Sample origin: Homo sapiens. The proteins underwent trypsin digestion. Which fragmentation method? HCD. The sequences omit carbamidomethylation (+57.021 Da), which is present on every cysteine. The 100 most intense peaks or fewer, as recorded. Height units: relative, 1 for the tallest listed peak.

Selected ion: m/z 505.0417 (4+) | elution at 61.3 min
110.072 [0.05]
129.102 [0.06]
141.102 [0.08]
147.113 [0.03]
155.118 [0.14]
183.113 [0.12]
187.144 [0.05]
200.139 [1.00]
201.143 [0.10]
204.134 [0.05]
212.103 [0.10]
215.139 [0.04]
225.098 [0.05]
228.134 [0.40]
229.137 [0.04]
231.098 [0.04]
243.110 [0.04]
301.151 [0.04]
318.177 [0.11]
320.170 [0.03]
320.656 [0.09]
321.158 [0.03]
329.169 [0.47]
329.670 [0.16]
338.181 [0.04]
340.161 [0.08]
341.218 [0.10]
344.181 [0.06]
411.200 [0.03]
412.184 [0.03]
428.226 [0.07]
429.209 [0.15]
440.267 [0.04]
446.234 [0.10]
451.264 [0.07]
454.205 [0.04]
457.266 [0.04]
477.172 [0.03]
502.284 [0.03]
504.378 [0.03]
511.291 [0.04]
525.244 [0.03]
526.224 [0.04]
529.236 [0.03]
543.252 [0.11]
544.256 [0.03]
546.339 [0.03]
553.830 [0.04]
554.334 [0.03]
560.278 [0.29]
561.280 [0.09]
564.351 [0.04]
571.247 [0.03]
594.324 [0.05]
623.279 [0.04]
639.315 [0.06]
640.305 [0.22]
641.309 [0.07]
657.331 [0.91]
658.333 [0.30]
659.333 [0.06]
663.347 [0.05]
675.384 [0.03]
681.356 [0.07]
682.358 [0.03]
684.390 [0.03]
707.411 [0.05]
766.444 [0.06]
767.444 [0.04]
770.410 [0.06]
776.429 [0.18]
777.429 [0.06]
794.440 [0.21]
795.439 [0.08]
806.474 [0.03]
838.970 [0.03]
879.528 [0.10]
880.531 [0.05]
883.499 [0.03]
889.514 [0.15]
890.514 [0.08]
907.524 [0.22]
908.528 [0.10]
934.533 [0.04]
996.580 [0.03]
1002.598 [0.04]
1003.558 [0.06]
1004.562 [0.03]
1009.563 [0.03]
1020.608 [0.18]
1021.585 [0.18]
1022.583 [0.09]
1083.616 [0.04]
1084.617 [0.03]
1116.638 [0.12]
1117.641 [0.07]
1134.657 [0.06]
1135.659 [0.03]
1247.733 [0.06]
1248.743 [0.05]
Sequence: NIITEIIHSILLPNQNGK, probability 0.99
Precursor mass error: +0.5 ppm
Explained intensity: 69%
Backbone bonds with an ion: 13 of 17
From protein: BPI fold-containing family B member 1 (BPIFB1, Q8TDL5)
Protein's organism: Homo sapiens
Fragment ions: 110.072 (imm(H)); 129.102 (y1-H2O); 147.113 (y1); 187.144 (IT-CO internal); 200.139 (a2); 201.143 (a2+i); 204.134 (y2); 212.103 (PN internal); 215.139 (IT internal); 225.098 (HS internal); 228.134 (b2); 229.137 (b2+i); 231.098 (TE internal); 243.110 (NQ internal); 301.151 (y3-NH3); 318.177 (y3); 320.170 (IHS-H2O internal); 320.656 (y6-NH3(2+)); 321.158 (y6-NH3(2+)+i); 329.169 (y6(2+)); 329.670 (y6(2+)+i); 338.181 (IHS internal); 340.161 (PNQ internal); 341.218 (b3); 344.181 (ITE internal); 428.226 (y4-H2O); 429.209 (y4-NH3); 446.234 (y4); 451.264 (IIHS internal); 454.205 (PNQN internal); 457.266 (IITE internal); 502.284 (b9-H2O(2+)); 511.291 (b9(2+)); 543.252 (y5-NH3); 544.256 (y5-NH3+i); 560.278 (y5); 561.280 (y5+i); 640.305 (y6-NH3); 641.309 (y6-NH3+i); 657.331 (y6); 658.333 (y6+i); 659.333 (y6+2i); 684.390 (b6); 770.410 (y7); 838.970 (y15(2+)); 883.499 (y8); 934.533 (b8); 996.580 (y9); 1003.558 (b9-H2O); 1004.562 (b9-H2O+i); 1083.616 (y10); 1084.617 (y10+i); 1116.638 (b10-H2O); 1117.641 (b10-H2O+i); 1134.657 (b10); 1135.659 (b10+i); 1247.733 (b11); 1248.743 (b11+i)